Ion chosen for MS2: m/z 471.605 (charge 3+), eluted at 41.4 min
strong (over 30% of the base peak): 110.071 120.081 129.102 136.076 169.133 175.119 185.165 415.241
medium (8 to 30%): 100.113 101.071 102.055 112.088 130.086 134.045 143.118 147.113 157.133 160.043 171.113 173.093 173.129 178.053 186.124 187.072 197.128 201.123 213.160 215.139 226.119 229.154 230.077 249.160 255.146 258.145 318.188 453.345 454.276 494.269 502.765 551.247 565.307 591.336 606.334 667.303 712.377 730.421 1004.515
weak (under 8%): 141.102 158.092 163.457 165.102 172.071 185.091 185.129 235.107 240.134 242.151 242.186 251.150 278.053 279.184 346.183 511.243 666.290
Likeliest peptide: LVPVAENVHGHLK
Match probability: 0.90
Modifications: none; Intensity explained: 29%; Cleavages seen: 5 of 12; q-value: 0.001; Residues the ladder does not order: L1-V2, P3-V4, A5-V8, G10-L12
Labelled peaks: 147.11 y1; 454.28 y4; 591.34 y5; 1004.52 y9; 502.77 y9++; 213.16 b2; 129.10 y1-H2O; 130.09 y1-NH3; 242.19 y2-H2O; 185.17 a2; 102.06 immonium E; 110.07 immonium H

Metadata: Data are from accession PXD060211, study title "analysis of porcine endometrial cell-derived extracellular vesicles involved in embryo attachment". Origin (species): Sus scrofa domesticus. The protease used was trypsin. Instrument: Q Exactive.